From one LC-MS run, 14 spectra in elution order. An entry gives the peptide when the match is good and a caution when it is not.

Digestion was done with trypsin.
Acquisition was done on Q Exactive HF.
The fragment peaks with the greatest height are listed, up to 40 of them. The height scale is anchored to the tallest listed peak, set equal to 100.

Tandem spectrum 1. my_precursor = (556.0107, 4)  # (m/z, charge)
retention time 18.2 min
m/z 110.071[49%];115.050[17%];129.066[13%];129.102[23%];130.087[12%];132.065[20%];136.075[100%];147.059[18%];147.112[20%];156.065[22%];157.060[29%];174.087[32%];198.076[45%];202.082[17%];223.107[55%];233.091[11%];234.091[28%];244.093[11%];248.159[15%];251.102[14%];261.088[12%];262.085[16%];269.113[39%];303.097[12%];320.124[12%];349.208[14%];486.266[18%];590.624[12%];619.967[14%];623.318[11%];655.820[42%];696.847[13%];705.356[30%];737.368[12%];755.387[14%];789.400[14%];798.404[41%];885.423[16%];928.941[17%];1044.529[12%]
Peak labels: y1 at 147.112, y2 at 248.159, y3 at 349.208, y4 at 486.266, y5 at 623.318, y6 at 737.368, y9 at 1044.529, y11++ at 655.820, y12++ at 705.356, y14++ at 798.404, y15++ at 885.423, y15+++ at 590.624, y16++ at 928.941, b2 at 202.082, y1-H2O at 129.102, y1-NH3 at 130.087, y12-NH3++ at 696.847, y14-H2O++ at 789.400, a2 at 174.087, int SY-CO at 223.107, int SY-H2O at 233.091, int SC[+71.0371]-CO at 234.091, int SY at 251.102, int SC[+71.0371] at 262.085, imm. H at 110.071, imm. Y at 136.075
Candidate sequences:
1. NSYSC[+71.0371]SVVHEGLHNHHTTK - 0.90
Measured neutral mass: 2220.014 Da

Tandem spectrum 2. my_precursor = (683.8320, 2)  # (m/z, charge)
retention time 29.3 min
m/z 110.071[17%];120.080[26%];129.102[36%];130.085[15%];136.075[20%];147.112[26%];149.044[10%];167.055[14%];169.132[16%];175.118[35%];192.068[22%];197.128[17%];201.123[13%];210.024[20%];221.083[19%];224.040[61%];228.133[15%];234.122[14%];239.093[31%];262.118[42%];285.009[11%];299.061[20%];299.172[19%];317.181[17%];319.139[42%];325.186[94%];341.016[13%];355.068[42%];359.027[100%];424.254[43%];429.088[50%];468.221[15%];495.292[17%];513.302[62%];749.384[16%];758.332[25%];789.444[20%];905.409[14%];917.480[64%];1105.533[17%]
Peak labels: y1 at 147.112, y6 at 749.384, y8 at 917.480, y10 at 1105.533, b2 at 262.118, b3 at 319.139, y1-H2O at 129.102, y1-NH3 at 130.085, a2 at 234.122, imm. F at 120.080, imm. Y at 136.075
Candidate sequences:
1. NFGMPAPEGYRK - 0.90
Chemical formula: C61H91N17O17S | Calculated monoisotopic mass: 1365.6500 Da | Measured neutral mass: 1365.649 Da | Order not shown by the fragments: N1-F2, P5-A6, P7-R11

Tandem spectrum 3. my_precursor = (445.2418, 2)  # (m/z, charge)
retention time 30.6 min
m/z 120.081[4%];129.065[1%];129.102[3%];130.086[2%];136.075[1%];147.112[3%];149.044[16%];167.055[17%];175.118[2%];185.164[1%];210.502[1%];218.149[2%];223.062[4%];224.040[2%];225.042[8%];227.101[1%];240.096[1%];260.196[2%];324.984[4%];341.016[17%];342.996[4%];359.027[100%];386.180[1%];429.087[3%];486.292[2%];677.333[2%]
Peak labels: y1 at 147.112, y2 at 260.196, y4 at 486.292, y1-H2O at 129.102, y1-NH3 at 130.086, b2-NH3 at 240.096, b3-H2O at 386.180, imm. F at 120.081
Candidate sequences:
1. QQFPELK - 0.90
Chemical formula: C41H64N10O12 | Calculated monoisotopic mass: 888.4705 Da | Measured neutral mass: 888.469 Da | Order not shown by the fragments: Q1-F3, P4-E5

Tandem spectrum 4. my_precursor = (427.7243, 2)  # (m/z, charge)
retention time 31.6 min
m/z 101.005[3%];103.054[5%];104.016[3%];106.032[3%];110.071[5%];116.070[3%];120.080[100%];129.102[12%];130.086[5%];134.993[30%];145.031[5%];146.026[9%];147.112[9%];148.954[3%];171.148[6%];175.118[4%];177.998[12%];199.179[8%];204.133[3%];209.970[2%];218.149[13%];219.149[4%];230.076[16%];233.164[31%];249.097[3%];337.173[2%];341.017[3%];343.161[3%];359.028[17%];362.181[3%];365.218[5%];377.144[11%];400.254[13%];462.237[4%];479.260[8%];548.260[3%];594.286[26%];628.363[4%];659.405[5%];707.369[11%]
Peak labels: y1 at 147.112, y2 at 218.149, y3 at 365.218, y4 at 479.260, y5 at 594.286, y6 at 707.369, y1-H2O at 129.102, y1-NH3 at 130.086, y4-NH3 at 462.237, a2 at 233.164, int DN at 230.076, int IDN at 343.161, int DNF at 377.144, imm. F at 120.080
Candidate sequences:
1. FIDNFAK - 0.99
Chemical formula: C41H59N9O11 | Calculated monoisotopic mass: 853.4334 Da | Measured neutral mass: 853.434 Da | Order not shown by the fragments: none

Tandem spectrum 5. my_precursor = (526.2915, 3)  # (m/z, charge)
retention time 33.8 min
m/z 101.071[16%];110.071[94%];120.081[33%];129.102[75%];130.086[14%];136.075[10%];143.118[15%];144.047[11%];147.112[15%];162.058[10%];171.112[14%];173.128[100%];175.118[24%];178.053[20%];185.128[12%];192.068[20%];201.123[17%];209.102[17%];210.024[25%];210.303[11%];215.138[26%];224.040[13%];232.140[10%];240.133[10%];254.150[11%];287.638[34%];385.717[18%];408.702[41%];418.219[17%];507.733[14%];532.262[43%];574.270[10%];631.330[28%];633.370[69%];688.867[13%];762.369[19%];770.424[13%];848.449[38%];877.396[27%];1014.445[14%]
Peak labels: y1 at 147.112, y8 at 848.449, y13++ at 688.867, b2 at 201.123, y1-H2O at 129.102, y1-NH3 at 130.086, b3-H2O at 240.133, a2 at 173.128, imm. F at 120.081
Candidate sequences:
1. TVGITEKPSADFLAK - 0.60
Measured neutral mass: 1575.853 Da
Likely co-fragmented peptide: LEHALHDMVNWGR [z=3] - y1 at 175.118, y2 at 232.140, y3 at 418.219, y4 at 532.262, y5 at 631.330, y6 at 762.369, y7 at 877.396

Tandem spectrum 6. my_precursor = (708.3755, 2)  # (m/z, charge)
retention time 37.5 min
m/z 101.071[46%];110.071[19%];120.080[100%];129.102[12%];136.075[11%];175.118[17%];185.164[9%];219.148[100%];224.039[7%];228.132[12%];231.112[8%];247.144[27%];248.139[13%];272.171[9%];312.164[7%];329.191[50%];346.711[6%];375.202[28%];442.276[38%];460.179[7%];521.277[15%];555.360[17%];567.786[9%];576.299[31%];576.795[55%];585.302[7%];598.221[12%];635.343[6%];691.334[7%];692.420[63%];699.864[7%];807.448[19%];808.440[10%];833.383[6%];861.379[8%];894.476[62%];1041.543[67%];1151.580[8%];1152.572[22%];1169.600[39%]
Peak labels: y1 at 175.118, y2 at 272.171, y3 at 329.191, y4 at 442.276, y5 at 555.360, y6 at 692.420, y6++ at 346.711, y7 at 807.448, y8 at 894.476, y9 at 1041.543, y9++ at 521.277, y10 at 1169.600, y10++ at 585.302, b2 at 247.144, b3 at 375.202, b7 at 861.379, y3-NH3 at 312.164, y10-H2O at 1151.580, y10-NH3 at 1152.572, y10-H2O++ at 576.299, y10-NH3++ at 576.795, a2 at 219.148, prec-NH3++ at 699.864, int VQ at 228.132, imm. Q at 101.071, imm. H at 110.071, imm. F at 120.080
Candidate sequences:
1. FVQFSDHIIGPR - 0.99
Chemical formula: C66H98N18O17 | Calculated monoisotopic mass: 1414.7357 Da | Measured neutral mass: 1414.736 Da | Order not shown by the fragments: F1-V2

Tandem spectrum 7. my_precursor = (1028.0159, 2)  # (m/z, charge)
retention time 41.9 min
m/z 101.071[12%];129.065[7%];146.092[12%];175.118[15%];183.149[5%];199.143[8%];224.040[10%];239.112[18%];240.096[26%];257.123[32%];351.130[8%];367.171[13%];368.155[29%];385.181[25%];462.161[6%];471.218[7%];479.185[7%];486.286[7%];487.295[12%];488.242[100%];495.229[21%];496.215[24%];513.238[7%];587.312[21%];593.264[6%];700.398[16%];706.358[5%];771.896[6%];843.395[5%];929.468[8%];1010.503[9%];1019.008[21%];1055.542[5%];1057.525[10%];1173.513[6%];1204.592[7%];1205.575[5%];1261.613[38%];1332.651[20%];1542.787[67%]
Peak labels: y1 at 175.118, y4 at 488.242, y5 at 587.312, y6 at 700.398, y8 at 929.468, y9 at 1057.525, y10 at 1204.592, y11 at 1261.613, y12 at 1332.651, y14 at 1542.787, y14++ at 771.896, b2 at 257.123, b3 at 385.181, b4 at 513.238, y4-NH3 at 471.218, b2-H2O at 239.112, b2-NH3 at 240.096, b3-H2O at 367.171, b3-NH3 at 368.155, b4-H2O at 495.229, b4-NH3 at 496.215, b5-NH3 at 593.264, a1 at 101.071, prec-H2O++ at 1019.008, int AG at 129.065
Candidate sequences:
1. QQQQPLAGFQNDIVPSER - 0.99
Chemical formula: C88H139N27O30 | Calculated monoisotopic mass: 2054.0181 Da | Measured neutral mass: 2054.017 Da | Order not shown by the fragments: P5-L6, N11-D12, P15-E17

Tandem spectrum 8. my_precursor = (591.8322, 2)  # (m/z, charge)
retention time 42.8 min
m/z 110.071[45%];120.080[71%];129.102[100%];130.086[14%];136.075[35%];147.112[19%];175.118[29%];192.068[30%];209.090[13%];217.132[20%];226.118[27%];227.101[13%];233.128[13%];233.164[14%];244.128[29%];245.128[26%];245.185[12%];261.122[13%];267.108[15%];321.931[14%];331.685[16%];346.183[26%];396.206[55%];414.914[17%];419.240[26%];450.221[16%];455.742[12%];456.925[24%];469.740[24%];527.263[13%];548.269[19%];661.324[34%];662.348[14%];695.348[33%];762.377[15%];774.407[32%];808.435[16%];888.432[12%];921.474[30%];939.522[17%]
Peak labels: y2 at 245.185, y8 at 939.522, b2 at 244.128, b6++ at 331.685, b7++ at 396.206, b8++ at 469.740, b2-H2O at 226.118, b2-NH3 at 227.101, int PALH at 419.240, int LHEF at 527.263, int PALHEF at 695.348, imm. H at 110.071, imm. F at 120.080
Candidate sequences:
1. KDPALHEFLL - 0.90
Chemical formula: C56H87N13O15 | Calculated monoisotopic mass: 1181.6445 Da | Measured neutral mass: 1181.650 Da | Order not shown by the fragments: K1-D2, P3-H6

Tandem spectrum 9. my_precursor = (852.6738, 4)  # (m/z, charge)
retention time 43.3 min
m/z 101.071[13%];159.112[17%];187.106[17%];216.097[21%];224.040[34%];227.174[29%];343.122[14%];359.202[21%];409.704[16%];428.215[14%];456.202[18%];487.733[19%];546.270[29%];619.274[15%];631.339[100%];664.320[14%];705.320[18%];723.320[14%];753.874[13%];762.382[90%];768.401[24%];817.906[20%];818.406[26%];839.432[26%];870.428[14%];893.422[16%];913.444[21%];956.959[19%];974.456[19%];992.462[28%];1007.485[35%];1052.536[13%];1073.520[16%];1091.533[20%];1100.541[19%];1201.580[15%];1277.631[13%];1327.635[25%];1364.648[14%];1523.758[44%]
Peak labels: y6 at 631.339, y7 at 768.401, y8 at 839.432, y10 at 1052.536, y12 at 1327.635, y12++ at 664.320, y14 at 1523.758, y14++ at 762.382, y17++ at 913.444, y18++ at 956.959, y19++ at 1007.485, y21++ at 1100.541, b2 at 216.097, y14-NH3++ at 753.874, y15-NH3++ at 817.906, b4-NH3 at 343.122, b6-NH3 at 619.274, b7-H2O at 705.320, b8-H2O at 818.406, b10-H2O at 992.462, b11-H2O at 1091.533, b13-H2O at 1277.631, a1 at 101.071, int SV-CO at 159.112, int SV at 187.106
Candidate sequences:
1. QSSGLYSLSSVVSVTSSSQPVTC[+71.0371]NVAHPATNTK - 0.90
Measured neutral mass: 3406.666 Da

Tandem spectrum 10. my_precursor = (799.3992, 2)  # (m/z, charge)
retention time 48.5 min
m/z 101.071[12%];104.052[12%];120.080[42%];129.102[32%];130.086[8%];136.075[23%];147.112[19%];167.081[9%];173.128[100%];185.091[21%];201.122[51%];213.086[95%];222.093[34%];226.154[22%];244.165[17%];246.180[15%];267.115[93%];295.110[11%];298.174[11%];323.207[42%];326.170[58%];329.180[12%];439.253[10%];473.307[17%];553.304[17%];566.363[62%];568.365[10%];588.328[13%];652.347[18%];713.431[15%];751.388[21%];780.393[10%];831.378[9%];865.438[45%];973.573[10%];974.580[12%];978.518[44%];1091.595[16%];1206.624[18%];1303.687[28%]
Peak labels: y1 at 147.112, y2 at 246.180, y4 at 473.307, y5 at 588.328, y6 at 751.388, y7 at 865.438, y8 at 978.518, y9 at 1091.595, y10 at 1206.624, y11 at 1303.687, y11++ at 652.347, b2 at 295.110, y1-H2O at 129.102, y1-NH3 at 130.086, a2 at 267.115, int PDI at 326.170, int PDIL at 439.253, imm. Q at 101.071, imm. M at 104.052, imm. Y at 136.075
Candidate sequences:
1. MYPDILNYDQVVK - 0.99
Chemical formula: C73H112N16O22S | Calculated monoisotopic mass: 1596.7858 Da | Measured neutral mass: 1596.784 Da | Order not shown by the fragments: M1-Y2, Q10-V11

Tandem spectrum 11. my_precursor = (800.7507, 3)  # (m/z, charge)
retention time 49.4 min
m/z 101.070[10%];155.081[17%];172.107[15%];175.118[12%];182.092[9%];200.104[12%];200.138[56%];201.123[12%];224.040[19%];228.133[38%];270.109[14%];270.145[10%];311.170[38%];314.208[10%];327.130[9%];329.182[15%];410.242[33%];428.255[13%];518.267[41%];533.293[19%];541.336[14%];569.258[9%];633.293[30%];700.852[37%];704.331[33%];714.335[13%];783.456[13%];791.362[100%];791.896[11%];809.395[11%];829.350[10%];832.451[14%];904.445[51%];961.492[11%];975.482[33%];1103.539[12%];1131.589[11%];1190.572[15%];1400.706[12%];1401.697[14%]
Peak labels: y1 at 175.118, y4 at 518.267, y5 at 633.293, y6 at 704.331, y7 at 791.362, y8 at 904.445, y9 at 975.482, y10 at 1103.539, y11 at 1190.572, y16++ at 809.395, b2 at 228.133, b3 at 329.182, b5 at 541.336, b7 at 783.456, b3-H2O at 311.170, b4-H2O at 410.242, a2 at 200.138, int QA-CO at 172.107, int QA at 200.104, int TV at 201.123, int PAT at 270.145, int ITV at 314.208, imm. Q at 101.070
Candidate sequences:
1. NITVLLEPATSASQALSADSQQR - 0.99
Chemical formula: C100H170N30O38 | Calculated monoisotopic mass: 2399.2292 Da | Measured neutral mass: 2399.230 Da | Order not shown by the fragments: N1-I2, V4-L5, L6-E7, P8-A12, S20-Q22

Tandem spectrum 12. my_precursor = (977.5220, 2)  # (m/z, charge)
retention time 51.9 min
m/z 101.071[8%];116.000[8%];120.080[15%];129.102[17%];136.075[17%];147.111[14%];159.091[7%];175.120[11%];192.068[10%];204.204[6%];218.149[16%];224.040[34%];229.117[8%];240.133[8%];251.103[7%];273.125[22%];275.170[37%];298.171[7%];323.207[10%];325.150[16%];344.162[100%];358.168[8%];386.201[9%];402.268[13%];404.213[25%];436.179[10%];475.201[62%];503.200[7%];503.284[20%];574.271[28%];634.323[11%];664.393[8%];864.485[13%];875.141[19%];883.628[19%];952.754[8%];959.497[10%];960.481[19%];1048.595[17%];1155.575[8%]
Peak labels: y1 at 147.111, y2 at 218.149, y4 at 402.268, y6 at 664.393, y8 at 864.485, y10 at 1048.595, b2 at 251.103, b4 at 436.179, y1-H2O at 129.102, imm. Q at 101.071, imm. Y at 136.075
Candidate sequences:
1. YSGQQTQLAIAEYVALAK - 0.90
Chemical formula: C88H140N22O28 | Calculated monoisotopic mass: 1953.0207 Da | Measured neutral mass: 1953.029 Da | Order not shown by the fragments: Y1-S2, G3-Q4, Q5-L8, A9-I10, A11-E12, Y13-V14, A15-L16

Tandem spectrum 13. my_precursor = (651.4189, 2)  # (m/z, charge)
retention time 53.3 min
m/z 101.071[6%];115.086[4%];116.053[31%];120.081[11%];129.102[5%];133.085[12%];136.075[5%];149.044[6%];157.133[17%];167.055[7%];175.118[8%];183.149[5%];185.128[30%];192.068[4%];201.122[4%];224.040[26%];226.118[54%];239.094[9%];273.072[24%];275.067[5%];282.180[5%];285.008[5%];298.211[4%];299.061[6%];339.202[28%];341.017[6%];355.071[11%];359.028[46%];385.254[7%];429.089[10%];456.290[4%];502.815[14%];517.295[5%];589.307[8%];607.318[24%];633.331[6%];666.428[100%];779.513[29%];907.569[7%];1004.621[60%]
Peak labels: y1 at 175.118, y3 at 385.254, y4 at 456.290, y6 at 666.428, y7 at 779.513, y8 at 907.569, y9 at 1004.621, y9++ at 502.815, b2 at 185.128, b3 at 298.211, a2 at 157.133, int PQ at 226.118, int PIA at 282.180, int LPQ at 339.202, imm. Q at 101.071
Candidate sequences:
1. ALLPQLPIAPLR - 0.99
Chemical formula: C62H108N16O14 | Calculated monoisotopic mass: 1300.8231 Da | Measured neutral mass: 1300.823 Da | Order not shown by the fragments: A1-L2, P7-I8, P10-L11

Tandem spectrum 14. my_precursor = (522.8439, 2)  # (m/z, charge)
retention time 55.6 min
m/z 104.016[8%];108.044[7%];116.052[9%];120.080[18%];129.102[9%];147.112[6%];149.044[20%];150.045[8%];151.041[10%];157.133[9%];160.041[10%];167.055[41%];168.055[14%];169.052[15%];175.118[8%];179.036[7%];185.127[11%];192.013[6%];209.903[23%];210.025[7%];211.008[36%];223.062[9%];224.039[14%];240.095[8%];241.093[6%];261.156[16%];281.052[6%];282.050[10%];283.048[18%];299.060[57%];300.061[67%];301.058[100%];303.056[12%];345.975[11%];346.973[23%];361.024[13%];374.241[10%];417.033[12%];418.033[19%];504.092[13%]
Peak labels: y1 at 147.112, y2 at 261.156, y3 at 374.241, b2 at 185.127, y1-H2O at 129.102, a2 at 157.133, imm. F at 120.080
Candidate sequences:
1. IALIFLLNK - 0.90
Chemical formula: C52H89N11O11 | Calculated monoisotopic mass: 1043.6743 Da | Measured neutral mass: 1043.673 Da | Order not shown by the fragments: I1-A2, L3-L6